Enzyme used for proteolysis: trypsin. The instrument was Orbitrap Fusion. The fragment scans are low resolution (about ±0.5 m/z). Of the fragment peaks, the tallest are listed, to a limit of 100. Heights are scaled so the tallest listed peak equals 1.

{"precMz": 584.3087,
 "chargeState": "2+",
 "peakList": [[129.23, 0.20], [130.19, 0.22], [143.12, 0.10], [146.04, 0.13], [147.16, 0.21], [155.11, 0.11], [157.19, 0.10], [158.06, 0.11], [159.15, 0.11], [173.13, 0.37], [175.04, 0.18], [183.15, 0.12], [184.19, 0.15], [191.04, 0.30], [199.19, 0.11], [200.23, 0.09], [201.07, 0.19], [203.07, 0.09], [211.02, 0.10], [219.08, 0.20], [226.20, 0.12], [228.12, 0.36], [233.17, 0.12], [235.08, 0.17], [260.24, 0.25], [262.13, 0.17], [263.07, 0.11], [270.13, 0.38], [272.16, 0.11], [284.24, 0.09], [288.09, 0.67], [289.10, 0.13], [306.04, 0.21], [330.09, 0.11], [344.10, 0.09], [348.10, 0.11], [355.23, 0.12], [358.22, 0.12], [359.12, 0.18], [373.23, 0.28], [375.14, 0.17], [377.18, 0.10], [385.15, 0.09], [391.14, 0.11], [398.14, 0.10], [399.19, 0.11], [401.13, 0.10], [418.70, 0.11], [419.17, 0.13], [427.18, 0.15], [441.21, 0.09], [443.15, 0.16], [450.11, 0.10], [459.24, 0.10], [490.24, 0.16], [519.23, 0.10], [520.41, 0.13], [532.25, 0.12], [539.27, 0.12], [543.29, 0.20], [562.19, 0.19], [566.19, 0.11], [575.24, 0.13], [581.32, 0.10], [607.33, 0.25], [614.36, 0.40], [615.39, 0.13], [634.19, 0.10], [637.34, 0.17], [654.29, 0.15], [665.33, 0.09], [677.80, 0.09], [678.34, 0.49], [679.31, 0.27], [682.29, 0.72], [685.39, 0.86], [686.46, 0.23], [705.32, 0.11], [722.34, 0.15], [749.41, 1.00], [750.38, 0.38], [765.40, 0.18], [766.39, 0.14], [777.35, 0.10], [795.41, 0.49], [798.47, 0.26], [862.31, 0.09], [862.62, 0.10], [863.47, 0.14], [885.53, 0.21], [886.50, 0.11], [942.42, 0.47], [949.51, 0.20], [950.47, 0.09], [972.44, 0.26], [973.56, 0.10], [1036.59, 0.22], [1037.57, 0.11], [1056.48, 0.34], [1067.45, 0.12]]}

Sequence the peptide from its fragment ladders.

Precursor: m/z 584.3087; charge: 2+; neutral mass: 1166.603 Da.

y fragments, read from the C-terminus, starting with one water and one proton (19.018):
y1 147.16: +128.14 = K/Q
y2 260.24: +113.08 = L/I
y3 373.23: +112.99 = L/I
y4 520.41: +147.18 = a mass that would fit F, or M(+15.99)
y5 607.33: +86.92 = S
y6 678.34: +71.01 = A
y7 749.41: +71.07 = A
y8 862.62: +113.21 = L/I
y9 949.51: +86.89 = S
y10 1036.59: +87.08 = S
From the last y ion to the whole peptide (MH+): 131.02 = M

b series (read from the N-terminus; start 1.007, a proton):
b2 219.08: +218.07 = a gap that could be A + F, or A + M(+15.99), or M + S
b3 306.04: +86.96 = S
b4 419.17: +113.13 = L/I
b5 490.24: +71.07 = A
b? 795.41: +305.17 = a gap, left open
Step from the final b ion to the whole peptide (MH+ - H2O): 354.19 = a gap, left open

That gives MSSLAAS[gap 147.18]LL(K/Q); these steps do not settle the rest. Each L may be isoleucine.

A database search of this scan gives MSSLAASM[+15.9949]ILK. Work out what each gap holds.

147.18 Da is M[+15.9949], whose residues add up to 147.035.
Calculated mass 1166.604 Da; observed 1166.603 Da.

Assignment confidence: 0.99
What each peak is: y1 = 147.16, a2 = 191.04, b2-H2O = 201.07, b2 = 219.08, y2 = 260.24, b3-H2O = 288.09, b3 = 306.04, y3-H2O = 355.23, y3 = 373.23, a4 = 391.14, b4-H2O = 401.13, b4 = 419.17, b5 = 490.24, y4 = 520.41, precursor-H2O^2 = 575.24, y5 = 607.33, y6 = 678.34, y6 isotope = 679.31, y7 = 749.41, y7 isotope = 750.38, b8-H2O = 777.35, b8 = 795.41, y8 = 862.62, y9 = 949.51, y9 isotope = 950.47, y10 = 1036.59, y10 isotope = 1037.57